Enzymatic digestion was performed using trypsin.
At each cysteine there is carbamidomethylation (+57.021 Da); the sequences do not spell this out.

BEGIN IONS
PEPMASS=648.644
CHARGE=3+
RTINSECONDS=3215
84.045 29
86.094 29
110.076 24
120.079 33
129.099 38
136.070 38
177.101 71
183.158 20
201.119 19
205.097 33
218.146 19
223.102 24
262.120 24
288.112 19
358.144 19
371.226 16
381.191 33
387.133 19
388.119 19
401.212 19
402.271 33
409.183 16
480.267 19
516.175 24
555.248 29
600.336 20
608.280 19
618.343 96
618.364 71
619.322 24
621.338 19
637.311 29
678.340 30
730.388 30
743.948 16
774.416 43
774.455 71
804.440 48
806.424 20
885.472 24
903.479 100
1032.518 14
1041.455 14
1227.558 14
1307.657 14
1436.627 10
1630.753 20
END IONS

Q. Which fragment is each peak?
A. 84.05 is imm E-H2O | 86.09 is imm L/I | 120.08 is imm F | 177.10 is a2 | 201.12 is y2-NH3 | 205.10 is b2 | 218.15 is y2 | 262.12 is b3 | 381.19 is a4 | 402.27 is y4 | 409.18 is b4 | 600.34 is y6-H2O | 618.34 is y6 | 637.31 is b6 | 885.47 is y9-H2O | 903.48 is y9 | 1032.52 is y10 | 1041.46 is b9

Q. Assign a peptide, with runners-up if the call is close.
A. GFGFVEM[Oxidation]QEEGVSEAIAK
Assignment confidence: confident

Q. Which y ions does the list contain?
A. y2, y4, y6, y9 and y10.